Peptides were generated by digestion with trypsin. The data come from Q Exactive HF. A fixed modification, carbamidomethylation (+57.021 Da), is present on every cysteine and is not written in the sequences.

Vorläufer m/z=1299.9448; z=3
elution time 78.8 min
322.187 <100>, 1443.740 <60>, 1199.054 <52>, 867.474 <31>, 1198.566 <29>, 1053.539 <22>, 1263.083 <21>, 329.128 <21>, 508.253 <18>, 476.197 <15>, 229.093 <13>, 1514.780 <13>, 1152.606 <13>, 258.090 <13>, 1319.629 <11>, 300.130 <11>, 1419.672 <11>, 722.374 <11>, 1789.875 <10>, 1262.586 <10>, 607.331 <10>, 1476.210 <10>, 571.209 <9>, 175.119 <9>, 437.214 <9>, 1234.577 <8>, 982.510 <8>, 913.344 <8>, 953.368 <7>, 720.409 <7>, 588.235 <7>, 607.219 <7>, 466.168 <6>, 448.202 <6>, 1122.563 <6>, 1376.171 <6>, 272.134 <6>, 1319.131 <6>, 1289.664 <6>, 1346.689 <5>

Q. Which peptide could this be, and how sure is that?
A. GGNASNSCTVLSLLGAPCAFMGSMAPGHVADFLVADFR
Match probability: 0.99

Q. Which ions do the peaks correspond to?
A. 175.119 (y1), 322.187 (y2), 437.214 (y3), 508.253 (y4), 720.409 (y6), 867.474 (y7), 982.510 (y8), 1053.539 (y9), 1152.606 (y10), 1289.664 (y11), 1346.689 (y12), 1443.740 (y13), 722.374 (y13++), 1514.780 (y14), 1789.875 (y17), 1198.566 (y22++), 1262.586 (y24++), 1319.131 (y25++), 229.093 (b3), 300.130 (b4), 588.235 (b7), 571.209 (b7-NH3), 272.134 (a4), 258.090 (internal PC), 329.128 (internal APC), 476.197 (internal PCAF), 1263.083 (y24++ isotope), 1319.629 (y25++ isotope)